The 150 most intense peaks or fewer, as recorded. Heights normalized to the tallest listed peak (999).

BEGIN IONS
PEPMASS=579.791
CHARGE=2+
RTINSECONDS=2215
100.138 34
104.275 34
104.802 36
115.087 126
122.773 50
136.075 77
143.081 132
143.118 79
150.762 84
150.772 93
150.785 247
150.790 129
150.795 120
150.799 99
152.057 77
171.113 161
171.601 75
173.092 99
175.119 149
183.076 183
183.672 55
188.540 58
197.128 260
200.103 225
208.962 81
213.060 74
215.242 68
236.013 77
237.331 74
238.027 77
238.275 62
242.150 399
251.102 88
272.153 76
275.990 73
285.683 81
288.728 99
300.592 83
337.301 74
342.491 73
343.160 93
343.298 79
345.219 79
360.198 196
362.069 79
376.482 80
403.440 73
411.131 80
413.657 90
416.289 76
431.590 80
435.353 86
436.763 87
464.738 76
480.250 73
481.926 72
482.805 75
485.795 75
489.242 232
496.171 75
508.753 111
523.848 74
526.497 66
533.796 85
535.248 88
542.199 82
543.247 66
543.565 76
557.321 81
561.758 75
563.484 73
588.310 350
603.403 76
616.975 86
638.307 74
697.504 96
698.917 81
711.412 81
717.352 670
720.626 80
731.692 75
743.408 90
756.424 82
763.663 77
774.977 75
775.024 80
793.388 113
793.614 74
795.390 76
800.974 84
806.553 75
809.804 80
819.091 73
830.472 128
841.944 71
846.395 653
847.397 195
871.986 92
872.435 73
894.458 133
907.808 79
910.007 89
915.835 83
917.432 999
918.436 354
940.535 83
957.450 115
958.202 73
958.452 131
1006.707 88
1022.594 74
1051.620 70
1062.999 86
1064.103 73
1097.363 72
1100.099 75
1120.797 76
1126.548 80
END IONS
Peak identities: y1 +R at 175.119, y3 +AN at 360.198, y4 +E at 489.242, y5 +V at 588.310, y6 +E at 717.352, y7 +E at 846.395, y8 +A at 917.432, y9^2+ +V at 508.753, b2 +AA at 143.081, b3 +V at 242.150, a2 at 115.087, y7 13C at 847.397, y8 13C at 918.436
Rank 1: AAVAEEVEANR - 99%
Modified residues: none
Calculated mass: 1157.5677 Da
Explained intensity: 33%
Bond coverage: 8 of 10
Organism: Chlamydomonas reinhardtii
Residues whose order the peaks leave open: A9-N10

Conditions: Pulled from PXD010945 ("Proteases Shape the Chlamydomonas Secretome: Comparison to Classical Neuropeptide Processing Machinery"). Organism of origin: Chlamydomonas reinhardtii. Soluble mating secretome separated by SDS-PAGE, gel slices in-gel digested with trypsin; nanoUPLC C18 reversed-phase, 3-35% acetonitrile gradient, Orbitrap Fusion DDA; Mascot search. Cleavage enzyme: trypsin. The mass spectrometer used for acquisition was Orbitrap Fusion.